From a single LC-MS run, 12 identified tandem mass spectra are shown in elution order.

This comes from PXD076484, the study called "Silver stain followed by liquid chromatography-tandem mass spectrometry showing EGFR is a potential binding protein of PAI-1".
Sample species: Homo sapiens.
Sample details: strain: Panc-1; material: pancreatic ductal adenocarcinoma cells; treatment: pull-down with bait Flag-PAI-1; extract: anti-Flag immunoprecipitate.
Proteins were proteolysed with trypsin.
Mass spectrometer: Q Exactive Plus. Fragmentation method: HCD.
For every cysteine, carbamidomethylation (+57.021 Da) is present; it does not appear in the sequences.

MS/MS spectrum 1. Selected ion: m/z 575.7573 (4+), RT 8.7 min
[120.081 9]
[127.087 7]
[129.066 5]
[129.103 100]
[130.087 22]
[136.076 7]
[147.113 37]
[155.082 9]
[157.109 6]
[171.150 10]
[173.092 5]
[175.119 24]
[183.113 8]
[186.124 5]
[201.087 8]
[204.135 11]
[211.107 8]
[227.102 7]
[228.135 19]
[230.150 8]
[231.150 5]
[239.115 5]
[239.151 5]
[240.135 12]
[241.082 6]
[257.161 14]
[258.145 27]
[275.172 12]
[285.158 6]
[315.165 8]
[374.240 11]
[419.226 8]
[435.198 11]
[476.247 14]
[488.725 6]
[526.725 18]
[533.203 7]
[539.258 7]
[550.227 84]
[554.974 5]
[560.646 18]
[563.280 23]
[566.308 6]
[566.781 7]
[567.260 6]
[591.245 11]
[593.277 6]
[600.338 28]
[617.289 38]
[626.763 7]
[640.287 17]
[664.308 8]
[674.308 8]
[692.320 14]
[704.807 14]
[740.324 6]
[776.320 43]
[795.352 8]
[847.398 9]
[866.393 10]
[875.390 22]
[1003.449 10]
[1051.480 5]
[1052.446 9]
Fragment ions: 147.113 y1; 204.135 y2; 419.226 y4; 476.247 y5; 563.280 y6; 692.320 y7; 228.135 b2; 539.258 b10^2; 640.287 b12^2; 704.807 b13^2; 740.324 b14^2; 129.103 y1-18; 130.087 y1-17; 186.124 y2-18; 315.165 y3-17; 674.308 y7-18; 211.107 b2-17; 600.338 b5-18
Proposed peptide: LNPHRESDGASDEAEESGSQGK
Certainty: 99%
Precursor mass error: +2.3 ppm | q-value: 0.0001 | Species: Homo sapiens

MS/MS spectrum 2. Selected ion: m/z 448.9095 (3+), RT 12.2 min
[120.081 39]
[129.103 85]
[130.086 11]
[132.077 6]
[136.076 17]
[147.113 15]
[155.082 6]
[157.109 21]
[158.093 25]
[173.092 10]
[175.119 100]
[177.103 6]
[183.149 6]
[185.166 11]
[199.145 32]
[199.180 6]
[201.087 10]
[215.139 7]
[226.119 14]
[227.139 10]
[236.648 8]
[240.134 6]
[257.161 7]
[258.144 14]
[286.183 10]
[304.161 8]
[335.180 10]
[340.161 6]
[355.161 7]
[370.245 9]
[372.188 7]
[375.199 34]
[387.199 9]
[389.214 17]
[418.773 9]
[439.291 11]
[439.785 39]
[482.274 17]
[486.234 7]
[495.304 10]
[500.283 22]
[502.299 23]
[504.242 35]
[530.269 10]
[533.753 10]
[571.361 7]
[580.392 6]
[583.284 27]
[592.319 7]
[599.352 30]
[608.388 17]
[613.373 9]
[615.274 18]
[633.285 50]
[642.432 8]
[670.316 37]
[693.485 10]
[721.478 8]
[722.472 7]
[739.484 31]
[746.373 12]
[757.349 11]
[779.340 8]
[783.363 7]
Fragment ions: 175.119 y1; 304.161 y2; 375.199 y3; 504.242 y4; 633.285 y5; 746.373 y6; 387.199 b4; 500.283 b5; 599.352 b6; 157.109 y1-18; 158.093 y1-17; 486.234 y4-18; 615.274 y5-18; 592.319 y10-17^2; 482.274 b5-18; 571.361 a6
Proposed peptide: GSNKLVIEEAER
Certainty: 99%
Precursor mass error: +1.6 ppm | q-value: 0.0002 | Species: Homo sapiens

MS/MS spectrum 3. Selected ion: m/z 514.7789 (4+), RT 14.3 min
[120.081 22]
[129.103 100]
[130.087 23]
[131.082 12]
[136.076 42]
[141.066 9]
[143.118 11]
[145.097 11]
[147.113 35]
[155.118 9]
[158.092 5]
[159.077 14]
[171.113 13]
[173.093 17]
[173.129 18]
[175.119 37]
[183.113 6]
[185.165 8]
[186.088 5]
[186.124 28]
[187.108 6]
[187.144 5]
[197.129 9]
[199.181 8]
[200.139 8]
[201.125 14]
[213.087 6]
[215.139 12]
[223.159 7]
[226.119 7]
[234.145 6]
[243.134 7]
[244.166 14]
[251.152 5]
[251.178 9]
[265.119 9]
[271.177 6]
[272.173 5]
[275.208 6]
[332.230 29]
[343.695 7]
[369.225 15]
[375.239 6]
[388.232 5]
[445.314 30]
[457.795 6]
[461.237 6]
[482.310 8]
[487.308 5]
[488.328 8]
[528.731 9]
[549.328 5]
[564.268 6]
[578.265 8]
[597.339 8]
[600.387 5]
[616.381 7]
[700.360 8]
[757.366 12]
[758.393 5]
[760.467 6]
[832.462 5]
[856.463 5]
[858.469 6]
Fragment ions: 147.113 y1; 275.208 y2; 332.230 y3; 445.314 y4; 223.159 y4^2; 159.077 b2; 528.731 b9^2; 578.265 b10^2; 129.103 y1-18; 130.087 y1-17; 141.066 b2-18; 131.082 a2
Proposed peptide: GTNDM[Oxidation]KQQHVIETLIGKK
Certainty: 90%
Precursor mass error: +4.0 ppm | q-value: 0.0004 | Species: Homo sapiens

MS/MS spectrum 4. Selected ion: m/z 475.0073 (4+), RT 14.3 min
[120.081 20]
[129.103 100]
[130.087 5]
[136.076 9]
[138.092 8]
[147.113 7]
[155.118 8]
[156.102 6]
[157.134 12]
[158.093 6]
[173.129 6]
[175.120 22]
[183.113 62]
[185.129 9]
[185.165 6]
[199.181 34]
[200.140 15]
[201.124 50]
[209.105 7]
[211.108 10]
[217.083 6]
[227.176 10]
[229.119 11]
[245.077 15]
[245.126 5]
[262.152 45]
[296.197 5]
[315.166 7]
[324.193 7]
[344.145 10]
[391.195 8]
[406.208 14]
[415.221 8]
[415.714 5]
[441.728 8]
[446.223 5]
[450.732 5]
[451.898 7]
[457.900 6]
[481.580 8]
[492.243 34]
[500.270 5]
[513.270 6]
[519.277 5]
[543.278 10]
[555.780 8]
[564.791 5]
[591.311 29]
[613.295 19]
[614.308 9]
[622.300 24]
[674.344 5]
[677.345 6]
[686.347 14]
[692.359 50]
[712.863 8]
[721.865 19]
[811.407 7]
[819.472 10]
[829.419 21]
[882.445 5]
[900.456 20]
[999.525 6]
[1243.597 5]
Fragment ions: 175.120 y1; 262.152 y2; 391.195 y3; 492.243 y4; 591.311 y5; 692.359 y6; 829.419 y7; 900.456 y8; 450.732 y8^2; 999.525 y9; 500.270 y9^2; 564.791 y10^2; 1243.597 y11; 622.300 y11^2; 686.347 y12^2; 457.900 y12^3; 721.865 y13^2; 481.580 y13^3; 519.277 y14^3; 229.119 b2; 158.093 y1-17; 245.126 y2-17; 674.344 y6-18; 811.407 y7-18; 406.208 y7-18^2; 882.445 y8-18; 441.728 y8-18^2; 555.780 y10-18^2; 613.295 y11-18^2; 677.345 y12-18^2; 712.863 y13-18^2; 211.108 b2-18; 324.193 b3-18; 201.124 a2; 157.134 int. IA-28; 185.129 int. IA; 199.181 int. II-28; 200.140 int. AK; 209.105 int. AH; 217.083 int. ES; 227.176 int. II; 245.077 int. DE; 315.166 int. AKD; 344.145 int. DEV
Proposed peptide: EVIIAKDEVAHTVTESR
Certainty: 99%
Precursor mass error: +2.5 ppm | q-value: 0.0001 | Species: Homo sapiens

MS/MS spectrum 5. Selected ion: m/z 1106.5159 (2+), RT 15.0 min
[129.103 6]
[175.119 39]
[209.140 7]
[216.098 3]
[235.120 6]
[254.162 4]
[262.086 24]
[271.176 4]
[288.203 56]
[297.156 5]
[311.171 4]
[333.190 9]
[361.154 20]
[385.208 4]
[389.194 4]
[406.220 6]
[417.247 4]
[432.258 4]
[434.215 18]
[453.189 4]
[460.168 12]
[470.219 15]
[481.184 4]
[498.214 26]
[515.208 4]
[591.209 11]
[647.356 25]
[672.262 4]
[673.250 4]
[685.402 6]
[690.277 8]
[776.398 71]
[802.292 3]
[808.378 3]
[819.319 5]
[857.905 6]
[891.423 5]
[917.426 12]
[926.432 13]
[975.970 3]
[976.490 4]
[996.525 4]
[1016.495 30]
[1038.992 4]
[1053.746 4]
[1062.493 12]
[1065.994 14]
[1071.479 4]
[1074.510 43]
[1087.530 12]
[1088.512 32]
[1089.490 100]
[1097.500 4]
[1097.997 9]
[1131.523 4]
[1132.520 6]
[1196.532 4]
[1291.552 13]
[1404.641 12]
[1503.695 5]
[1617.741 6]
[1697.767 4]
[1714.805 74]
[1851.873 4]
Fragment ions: 175.119 y1; 333.190 y3; 432.258 y4; 685.402 y7; 1016.495 y10; 1131.523 y11; 1291.552 y12; 1404.641 y13; 1503.695 y14; 1617.741 y15; 1714.805 y16; 857.905 y16^2; 1851.873 y17; 926.432 y17^2; 975.970 y18^2; 262.086 b2; 361.154 b3; 498.214 b4; 808.378 b7; 1196.532 b10; 1697.767 y16-17; 917.426 y17-18^2; 297.156 b3-64; 434.215 b4-64; 481.184 b4-17; 1132.520 b10-64; 470.219 a4; 1074.510 precursor-64^2; 1097.500 precursor-18^2; 1097.997 precursor-17^2; 311.171 int. PNV
Proposed peptide: NM[Oxidation]VHPNVICDGCNGPVVGTR
Certainty: 90%
Precursor mass error: +8.5 ppm | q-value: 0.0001 | Species: Homo sapiens

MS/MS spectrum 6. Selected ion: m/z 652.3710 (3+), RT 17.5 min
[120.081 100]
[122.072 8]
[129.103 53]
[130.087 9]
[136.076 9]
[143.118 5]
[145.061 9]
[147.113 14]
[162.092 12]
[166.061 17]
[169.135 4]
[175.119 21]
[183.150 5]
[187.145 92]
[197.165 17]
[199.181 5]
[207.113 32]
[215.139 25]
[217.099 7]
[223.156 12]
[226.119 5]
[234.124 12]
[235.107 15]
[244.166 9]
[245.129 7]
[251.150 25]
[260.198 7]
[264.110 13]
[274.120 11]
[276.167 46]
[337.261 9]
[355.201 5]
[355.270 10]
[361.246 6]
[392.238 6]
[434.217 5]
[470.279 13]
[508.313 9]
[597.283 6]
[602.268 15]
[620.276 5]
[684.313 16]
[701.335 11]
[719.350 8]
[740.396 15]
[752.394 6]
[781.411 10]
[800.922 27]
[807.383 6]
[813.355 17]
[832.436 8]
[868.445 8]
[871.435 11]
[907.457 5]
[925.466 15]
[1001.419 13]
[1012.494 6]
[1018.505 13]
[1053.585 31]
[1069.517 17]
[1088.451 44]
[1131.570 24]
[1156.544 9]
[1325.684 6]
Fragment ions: 175.119 y1; 276.167 y2; 807.383 y7; 1131.570 y10; 752.394 y13^2; 800.922 y14^2; 355.270 b3; 337.261 b3-18; 169.135 b3-18^2; 470.279 int. PPFK; 120.081 imm(F)
Proposed peptide: KLLPPFKPQVTSEVDTR
Certainty: 90%
Precursor mass error: +1.2 ppm | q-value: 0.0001 | Species: Homo sapiens
Likely co-fragmented peptide: TLSGMESYCVR, 2+, precursor 651.80. Ions: 215.139 b2; 434.217 y3; 597.283 y4; 684.313 y5; 813.355 y6; 1001.419 y8; 1088.451 y9

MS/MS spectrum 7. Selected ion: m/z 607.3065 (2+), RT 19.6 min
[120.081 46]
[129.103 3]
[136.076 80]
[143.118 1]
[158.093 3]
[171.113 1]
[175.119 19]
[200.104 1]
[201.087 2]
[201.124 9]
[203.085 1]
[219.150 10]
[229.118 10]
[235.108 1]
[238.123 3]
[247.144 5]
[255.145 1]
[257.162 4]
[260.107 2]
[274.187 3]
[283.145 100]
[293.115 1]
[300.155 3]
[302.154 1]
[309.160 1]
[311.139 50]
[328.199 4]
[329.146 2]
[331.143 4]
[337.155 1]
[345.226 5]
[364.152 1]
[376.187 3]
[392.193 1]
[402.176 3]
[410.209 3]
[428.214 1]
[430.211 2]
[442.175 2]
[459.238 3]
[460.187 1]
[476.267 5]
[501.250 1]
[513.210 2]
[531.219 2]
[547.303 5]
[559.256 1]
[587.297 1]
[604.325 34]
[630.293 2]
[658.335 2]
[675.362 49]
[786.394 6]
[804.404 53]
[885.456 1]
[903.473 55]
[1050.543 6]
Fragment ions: 175.119 y1; 274.187 y2; 345.226 y3; 476.267 y4; 547.303 y5; 604.325 y6; 675.362 y7; 804.404 y8; 903.473 y9; 1050.543 y10; 311.139 b2; 410.209 b3; 158.093 y1-17; 257.162 y2-17; 328.199 y3-17; 459.238 y4-17; 587.297 y6-17; 658.335 y7-17; 786.394 y8-18; 885.456 y9-18; 283.145 a2; 143.118 int. AV-28; 171.113 int. AV; 200.104 int. AGA; 201.087 int. EA; 201.124 int. VE-28; 203.085 int. AM; 219.150 int. FV-28; 229.118 int. VE; 247.144 int. FV; 260.107 int. GAM; 300.155 int. VEA; 302.154 int. MAV; 329.146 int. EAGA; 331.143 int. AGAM; 376.187 int. FVE; 120.081 imm(F); 136.076 imm(Y)
Proposed peptide: YFVEAGAMAVR
Certainty: 99%
Precursor mass error: +1.9 ppm | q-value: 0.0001 | Species: Homo sapiens

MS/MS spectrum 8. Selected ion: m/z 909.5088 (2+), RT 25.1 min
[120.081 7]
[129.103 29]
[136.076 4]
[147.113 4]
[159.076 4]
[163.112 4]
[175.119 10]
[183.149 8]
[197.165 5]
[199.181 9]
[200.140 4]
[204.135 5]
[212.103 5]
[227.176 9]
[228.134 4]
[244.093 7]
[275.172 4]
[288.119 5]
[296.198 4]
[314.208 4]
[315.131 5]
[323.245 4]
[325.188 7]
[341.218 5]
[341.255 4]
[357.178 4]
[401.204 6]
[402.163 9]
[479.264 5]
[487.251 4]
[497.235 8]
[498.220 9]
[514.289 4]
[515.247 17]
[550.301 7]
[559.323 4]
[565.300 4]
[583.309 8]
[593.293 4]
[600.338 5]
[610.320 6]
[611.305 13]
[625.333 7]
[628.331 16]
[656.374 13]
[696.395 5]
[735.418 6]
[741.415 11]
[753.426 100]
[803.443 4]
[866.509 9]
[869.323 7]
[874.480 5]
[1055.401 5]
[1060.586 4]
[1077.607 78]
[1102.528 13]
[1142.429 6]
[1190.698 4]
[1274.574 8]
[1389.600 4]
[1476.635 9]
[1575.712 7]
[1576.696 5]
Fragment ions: 147.113 y1; 204.135 y2; 275.172 y3; 559.323 y7; 656.374 y8; 753.426 y9; 866.509 y10; 1077.607 y12; 1190.698 y13; 227.176 b2; 314.208 b3; 514.289 b5; 628.331 b6; 741.415 b7; 129.103 y1-18; 1060.586 y12-17; 296.198 b3-18; 610.320 b6-18; 611.305 b6-17; 199.181 a2; 600.338 a6; 159.076 int. SA; 200.140 int. NI-28; 212.103 int. PN; 228.134 int. NI; 244.093 int. EN; 288.119 int. SAE; 315.131 int. AEN; 325.188 int. NIP; 357.178 int. ENI; 401.204 int. LSAE; 402.163 int. SAEN; 479.264 int. PPGGGL
Proposed peptide: ILSAENIPNLPPGGGLAGK
Certainty: 99%
Precursor mass error: -0.9 ppm | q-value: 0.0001 | Species: Homo sapiens

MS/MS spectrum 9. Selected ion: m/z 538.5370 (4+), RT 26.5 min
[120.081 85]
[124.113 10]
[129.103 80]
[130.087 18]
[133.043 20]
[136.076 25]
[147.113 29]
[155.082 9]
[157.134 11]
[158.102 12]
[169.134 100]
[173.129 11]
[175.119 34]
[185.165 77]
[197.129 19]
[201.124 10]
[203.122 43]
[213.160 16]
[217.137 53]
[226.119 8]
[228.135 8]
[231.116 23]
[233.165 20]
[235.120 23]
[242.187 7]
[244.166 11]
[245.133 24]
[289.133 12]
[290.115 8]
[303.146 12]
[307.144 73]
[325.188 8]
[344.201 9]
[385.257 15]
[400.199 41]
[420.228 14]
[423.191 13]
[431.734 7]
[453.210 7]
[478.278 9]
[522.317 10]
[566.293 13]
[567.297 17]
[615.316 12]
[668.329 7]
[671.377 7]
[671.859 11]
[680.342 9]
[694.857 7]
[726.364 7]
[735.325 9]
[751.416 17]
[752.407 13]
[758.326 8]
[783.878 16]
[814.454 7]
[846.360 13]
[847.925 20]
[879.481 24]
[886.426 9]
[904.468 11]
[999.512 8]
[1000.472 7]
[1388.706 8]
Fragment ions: 147.113 y1; 307.144 y2; 420.228 y3; 567.297 y4; 726.364 y11^2; 783.878 y12^2; 847.925 y13^2; 904.468 y14^2; 245.133 b2; 344.201 b3; 671.859 b11^2; 129.103 y1-18; 130.087 y1-17; 289.133 y2-18; 290.115 y2-17; 217.137 a2; 120.081 imm(F); 133.043 imm(C(cam))
Proposed peptide: IMVIKDIEREDIEFICK
Certainty: 99%
Precursor mass error: +3.4 ppm | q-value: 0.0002 | Species: Homo sapiens

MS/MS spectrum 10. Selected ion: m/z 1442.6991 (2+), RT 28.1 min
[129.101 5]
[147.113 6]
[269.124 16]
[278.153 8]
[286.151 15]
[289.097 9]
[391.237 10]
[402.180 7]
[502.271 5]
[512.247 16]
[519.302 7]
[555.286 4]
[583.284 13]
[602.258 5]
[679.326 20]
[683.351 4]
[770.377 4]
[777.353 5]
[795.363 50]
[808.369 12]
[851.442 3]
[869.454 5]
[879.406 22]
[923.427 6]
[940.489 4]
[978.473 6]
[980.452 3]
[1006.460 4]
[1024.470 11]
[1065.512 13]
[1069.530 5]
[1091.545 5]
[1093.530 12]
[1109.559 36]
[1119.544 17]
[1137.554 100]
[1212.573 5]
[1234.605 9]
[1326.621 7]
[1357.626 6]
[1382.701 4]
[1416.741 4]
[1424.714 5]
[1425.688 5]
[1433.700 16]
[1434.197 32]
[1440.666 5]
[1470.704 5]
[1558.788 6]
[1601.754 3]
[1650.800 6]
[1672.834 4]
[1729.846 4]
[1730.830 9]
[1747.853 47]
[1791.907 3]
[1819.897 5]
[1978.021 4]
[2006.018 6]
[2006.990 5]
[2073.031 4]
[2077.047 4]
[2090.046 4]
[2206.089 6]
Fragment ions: 147.113 y1; 278.153 y2; 391.237 y3; 519.302 y4; 679.326 y5; 808.369 y6; 879.406 y7; 978.473 y8; 1065.512 y9; 1212.573 y10; 1326.621 y11; 1440.666 y12; 1650.800 y14; 1747.853 y15; 2090.046 y18; 286.151 b2; 512.247 b4; 583.284 b5; 795.363 b7; 923.427 b8; 1024.470 b9; 1137.554 b10; 1234.605 b11; 1558.788 b14; 1672.834 b15; 1819.897 b16; 2077.047 b19; 2206.089 b20; 129.101 y1-18; 502.271 y4-17; 1729.846 y15-18; 1730.830 y15-17; 2073.031 y18-17; 269.124 b2-17; 777.353 b7-18; 1006.460 b9-18; 1119.544 b10-18; 555.286 a5; 1109.559 a10; 1791.907 a16; 1433.700 precursor-18^2; 1434.197 precursor-17^2; 289.097 int. CQ; 402.180 int. CQL; 683.351 int. PPLNNF
Proposed peptide: ERPEAPDQTLPPLNNFSVAECQLMK
Certainty: 99%
Precursor mass error: -2.0 ppm | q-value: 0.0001 | Species: Homo sapiens

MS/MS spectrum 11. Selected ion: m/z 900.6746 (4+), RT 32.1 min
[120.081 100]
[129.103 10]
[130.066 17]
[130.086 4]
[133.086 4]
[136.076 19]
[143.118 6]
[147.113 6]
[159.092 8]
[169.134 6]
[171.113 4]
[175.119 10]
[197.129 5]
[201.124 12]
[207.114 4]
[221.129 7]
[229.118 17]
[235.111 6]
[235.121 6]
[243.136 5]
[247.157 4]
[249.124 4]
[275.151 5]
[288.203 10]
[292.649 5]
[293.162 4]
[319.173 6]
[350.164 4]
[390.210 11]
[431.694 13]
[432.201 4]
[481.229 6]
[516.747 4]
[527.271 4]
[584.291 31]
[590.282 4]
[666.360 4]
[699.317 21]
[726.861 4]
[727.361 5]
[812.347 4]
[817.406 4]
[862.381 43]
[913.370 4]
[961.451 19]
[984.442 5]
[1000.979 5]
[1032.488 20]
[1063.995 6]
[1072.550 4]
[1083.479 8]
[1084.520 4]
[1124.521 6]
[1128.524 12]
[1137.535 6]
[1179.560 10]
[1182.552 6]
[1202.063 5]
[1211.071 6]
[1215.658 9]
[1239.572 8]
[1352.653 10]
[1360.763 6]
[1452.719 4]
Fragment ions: 175.119 y1; 319.173 y3; 390.210 y4; 527.271 y5; 584.291 y6; 292.649 y6^2; 699.317 y7; 350.164 y7^2; 862.381 y8; 431.694 y8^2; 961.451 y9; 481.229 y9^2; 1032.488 y10; 516.747 y10^2; 1179.560 y11; 590.282 y11^2; 1124.521 y20^2; 229.118 b2; 913.370 b8; 1083.479 b10; 1182.552 b11; 1239.572 b12; 1352.653 b13; 1000.979 b19^2; 1137.535 b21^2; 1211.071 b22^2; 1128.524 b21-18^2; 1202.063 b22-18^2; 201.124 a2; 143.118 int. AV-28; 171.113 int. AV; 207.114 int. SF-28; 235.111 int. SF; 235.121 int. PH; 243.136 int. LE; 120.081 imm(F); 136.076 imm(Y); 159.092 imm(W)
Proposed peptide: VEMEDAHTAVVGIPHGLEDWSFFAVYDGHAGSR
Certainty: 99%
Precursor mass error: +3.3 ppm | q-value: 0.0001 | Species: Homo sapiens

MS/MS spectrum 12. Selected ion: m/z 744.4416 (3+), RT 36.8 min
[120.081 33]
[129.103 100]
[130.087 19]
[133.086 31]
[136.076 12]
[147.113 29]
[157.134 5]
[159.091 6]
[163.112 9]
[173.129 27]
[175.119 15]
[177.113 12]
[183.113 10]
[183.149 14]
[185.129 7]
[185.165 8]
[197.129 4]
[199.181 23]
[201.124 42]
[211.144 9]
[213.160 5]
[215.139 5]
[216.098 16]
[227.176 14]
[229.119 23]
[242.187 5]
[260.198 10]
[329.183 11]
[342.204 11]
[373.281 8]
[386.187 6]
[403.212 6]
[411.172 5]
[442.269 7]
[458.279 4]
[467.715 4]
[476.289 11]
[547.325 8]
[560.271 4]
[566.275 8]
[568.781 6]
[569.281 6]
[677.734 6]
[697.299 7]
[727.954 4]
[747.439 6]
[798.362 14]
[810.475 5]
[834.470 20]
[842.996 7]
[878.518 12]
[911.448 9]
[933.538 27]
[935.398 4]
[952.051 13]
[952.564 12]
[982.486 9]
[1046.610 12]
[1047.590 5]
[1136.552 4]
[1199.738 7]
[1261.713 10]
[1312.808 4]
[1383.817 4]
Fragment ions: 147.113 y1; 260.198 y2; 373.281 y3; 1199.738 y10; 727.954 y13^2; 842.996 y15^2; 878.518 y16^2; 952.051 y17^2; 677.734 y18^3; 201.124 b2; 476.289 b4; 547.325 b5; 129.103 y1-18; 130.087 y1-17; 242.187 y2-18; 183.113 b2-18; 458.279 b4-18; 173.129 a2; 342.204 int. DLI; 120.081 imm(F)
Proposed peptide: SLKFATEAAITILRIDDLIK
Certainty: 99%
Precursor mass error: +4.2 ppm | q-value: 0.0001 | Species: Homo sapiens